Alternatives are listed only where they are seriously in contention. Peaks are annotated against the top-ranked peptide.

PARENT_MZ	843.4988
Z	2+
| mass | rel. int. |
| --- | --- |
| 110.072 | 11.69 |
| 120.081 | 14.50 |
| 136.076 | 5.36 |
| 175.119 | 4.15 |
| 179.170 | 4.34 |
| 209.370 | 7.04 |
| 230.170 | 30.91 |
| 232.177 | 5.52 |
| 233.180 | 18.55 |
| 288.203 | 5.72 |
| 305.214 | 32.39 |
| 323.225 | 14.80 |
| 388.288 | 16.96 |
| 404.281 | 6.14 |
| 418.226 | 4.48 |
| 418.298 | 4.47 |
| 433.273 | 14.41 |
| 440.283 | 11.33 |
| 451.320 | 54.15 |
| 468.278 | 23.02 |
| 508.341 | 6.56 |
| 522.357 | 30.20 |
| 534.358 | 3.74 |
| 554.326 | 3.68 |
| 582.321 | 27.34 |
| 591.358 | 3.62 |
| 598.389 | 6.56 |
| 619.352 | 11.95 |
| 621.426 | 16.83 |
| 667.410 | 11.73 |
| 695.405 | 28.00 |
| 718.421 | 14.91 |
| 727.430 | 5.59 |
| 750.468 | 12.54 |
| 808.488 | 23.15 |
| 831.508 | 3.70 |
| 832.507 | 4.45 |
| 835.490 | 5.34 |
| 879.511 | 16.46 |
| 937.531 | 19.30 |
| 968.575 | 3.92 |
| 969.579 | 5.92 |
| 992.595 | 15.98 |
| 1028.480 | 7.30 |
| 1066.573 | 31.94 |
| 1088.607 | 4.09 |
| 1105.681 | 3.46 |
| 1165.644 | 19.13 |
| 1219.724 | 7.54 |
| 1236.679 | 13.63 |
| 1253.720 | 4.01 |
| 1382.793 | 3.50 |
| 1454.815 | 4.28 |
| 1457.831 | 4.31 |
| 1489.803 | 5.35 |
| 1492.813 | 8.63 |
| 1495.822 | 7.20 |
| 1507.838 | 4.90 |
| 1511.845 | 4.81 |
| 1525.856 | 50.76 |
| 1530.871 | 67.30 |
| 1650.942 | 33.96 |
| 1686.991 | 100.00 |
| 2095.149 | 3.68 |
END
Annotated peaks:
* 451.320 = y1 +K[TMTpro]
* 598.389 = y2 +F
* 727.430 = y3 +E
* 968.575 = y5 +IQ
* 1253.720 = y7 +WV
* 433.273 = b1 +[TMTpro]-Q
* 619.352 = b2 +W
* 718.421 = b3 +V
* 831.508 = b4 +I
* 1088.607 = b6 +QE
* 591.358 = a2
* 120.081 = imm. F
* 305.214 = tag ion
Top candidate: [TMTpro]-QWVIQEFK[TMTpro]
Reliability: high
Mods: a TMTpro tag on the N-terminus and a TMTpro tag on K8; Calculated monoisotopic mass: 1684.9798 Da; Mass error: +1.9 ppm; Protein match: Protein farnesyltransferase/geranylgeranyltransferase type-1 subunit alpha (FNTA, A0A9F2R343); Location: 188-195; Organism: Python bivittatus; Order taken from the database: none

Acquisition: Source organism: Python bivittatus. Ventricle lysed in SDS buffer, reduced/alkylated, SP3 digestion with Lys-C/trypsin, TMTpro 16-plex labelling, high-pH reversed-phase fractionation into 12 fractions, nano C18 LC on Q Exactive HF-X, HCD MS2 data-dependent top-15. The sample: material: heart ventricle tissue; mixed: pooled feeding timepoints (TMT multiplex). Proteins were digested with trypsin. MS/MS acquired on Q Exactive HF-X. The peak lists were processed by MaxQuant, which moves fragments of known charge to their 1+ m/z.